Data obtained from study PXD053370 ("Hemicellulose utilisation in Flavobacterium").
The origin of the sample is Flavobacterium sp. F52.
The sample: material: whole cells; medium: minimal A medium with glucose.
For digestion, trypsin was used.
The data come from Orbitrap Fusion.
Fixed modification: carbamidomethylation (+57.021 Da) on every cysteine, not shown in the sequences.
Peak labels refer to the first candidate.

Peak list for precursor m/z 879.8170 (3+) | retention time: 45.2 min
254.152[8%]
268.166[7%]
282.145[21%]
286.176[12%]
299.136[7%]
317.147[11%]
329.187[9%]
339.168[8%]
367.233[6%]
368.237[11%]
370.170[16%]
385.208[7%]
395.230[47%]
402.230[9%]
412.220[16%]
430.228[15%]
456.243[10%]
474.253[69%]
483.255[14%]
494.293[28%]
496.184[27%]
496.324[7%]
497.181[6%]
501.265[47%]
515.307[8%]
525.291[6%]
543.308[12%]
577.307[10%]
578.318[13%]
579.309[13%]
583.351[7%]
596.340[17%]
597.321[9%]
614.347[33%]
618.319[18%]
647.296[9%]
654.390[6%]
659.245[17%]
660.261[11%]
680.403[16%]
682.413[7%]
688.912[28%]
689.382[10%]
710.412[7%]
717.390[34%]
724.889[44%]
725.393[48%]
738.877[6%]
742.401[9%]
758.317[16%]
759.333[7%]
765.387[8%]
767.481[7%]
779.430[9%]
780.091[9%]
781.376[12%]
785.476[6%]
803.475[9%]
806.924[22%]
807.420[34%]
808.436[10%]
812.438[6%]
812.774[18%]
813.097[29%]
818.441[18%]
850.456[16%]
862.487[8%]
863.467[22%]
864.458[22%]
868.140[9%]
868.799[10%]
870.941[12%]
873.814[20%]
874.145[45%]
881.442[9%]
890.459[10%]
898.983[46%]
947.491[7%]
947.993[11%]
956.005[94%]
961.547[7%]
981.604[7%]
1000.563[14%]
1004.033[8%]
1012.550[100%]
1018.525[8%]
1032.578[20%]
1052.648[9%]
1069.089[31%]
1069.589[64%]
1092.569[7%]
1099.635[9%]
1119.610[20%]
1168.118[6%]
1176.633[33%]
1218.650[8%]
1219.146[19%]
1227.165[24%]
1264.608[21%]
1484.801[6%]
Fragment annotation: {"577.307": "y(5)", "803.475": "y(7) +LL", "961.547": "y(9) +SA", "1032.578": "y(10) +A", "742.401": "y(14)++", "806.924": "y(15)++ +E", "863.467": "y(16)++ +I", "898.983": "y(17)++ +A", "956.005": "y(18)++ +N", "1012.550": "y(19)++ +L", "1069.089": "y(20)++ +L", "1119.610": "y(21)++ +T", "1176.633": "y(22)++ +N", "1227.165": "y(23)++ +T", "818.441": "y(23)+++", "286.176": "b(3) +AIT", "501.265": "b(5) +NT", "614.347": "b(6) +L", "947.491": "y(18)-NH3++", "1004.033": "y(19)-NH3++", "1168.118": "y(22)-NH3++", "1218.650": "y(23)-NH3++", "268.166": "b(3)-H2O", "483.255": "b(5)-H2O", "596.340": "b(6)-H2O", "597.321": "b(6)-NH3", "710.412": "b(7)-NH3", "873.814": "p-H2O+++", "874.145": "p-NH3+++", "299.136": "internal-TNT-H2O", "317.147": "internal-TNT", "430.228": "internal-ITNT", "807.420": "y(15)++ isotope", "947.993": "y(18)-NH3++ isotope", "1069.589": "y(20)++ isotope", "1219.146": "y(23)-NH3++ isotope"}
First choice: AITNTLLNAIESNHLASALLFTGPR (near certain)
Modified residues: none; Chemical formula: C117H193N33O36; Calculated monoisotopic mass: 2636.4286 Da; Mass error: +0.2 ppm; Explained intensity: 48%; Bonds covered: 14 of 24; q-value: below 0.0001; Neutral mass: 2636.429 Da; Residues the ladder does not order: A1-I2, S12-L15, S17-A18, F21-R25